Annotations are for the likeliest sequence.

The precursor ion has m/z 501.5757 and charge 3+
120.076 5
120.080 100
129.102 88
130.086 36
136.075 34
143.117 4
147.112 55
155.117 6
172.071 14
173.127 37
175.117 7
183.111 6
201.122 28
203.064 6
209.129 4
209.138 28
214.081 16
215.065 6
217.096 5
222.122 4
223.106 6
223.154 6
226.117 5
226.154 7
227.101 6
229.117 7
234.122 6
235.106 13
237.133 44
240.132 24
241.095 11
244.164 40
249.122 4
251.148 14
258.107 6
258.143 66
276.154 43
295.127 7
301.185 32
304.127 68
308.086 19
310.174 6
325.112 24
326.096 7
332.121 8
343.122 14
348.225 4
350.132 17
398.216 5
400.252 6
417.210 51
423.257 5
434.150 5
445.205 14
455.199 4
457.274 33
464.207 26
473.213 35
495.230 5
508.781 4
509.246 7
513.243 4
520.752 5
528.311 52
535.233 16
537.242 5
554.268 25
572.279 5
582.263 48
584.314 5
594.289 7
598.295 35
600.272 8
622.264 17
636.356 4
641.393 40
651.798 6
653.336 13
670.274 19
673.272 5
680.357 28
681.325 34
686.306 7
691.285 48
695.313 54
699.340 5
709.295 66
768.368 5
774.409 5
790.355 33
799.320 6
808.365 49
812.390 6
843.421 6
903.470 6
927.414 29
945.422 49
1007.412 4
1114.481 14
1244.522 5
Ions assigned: -
Shortlist: unknown

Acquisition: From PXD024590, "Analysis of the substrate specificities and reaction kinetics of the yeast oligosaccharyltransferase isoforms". Sample: Saccharomyces cerevisiae. The sample: strain: BY4742 derivative; material: purified oligosaccharyltransferase complex; genotype: OST3 complex only (ost6 deletion, OST3 overexpression, OST4-1D4 tag); extract: tryptic peptides, EndoH deglycosylated. Digestion protease: trypsin. Precursors were fragmented using HCD; instrument: Q Exactive.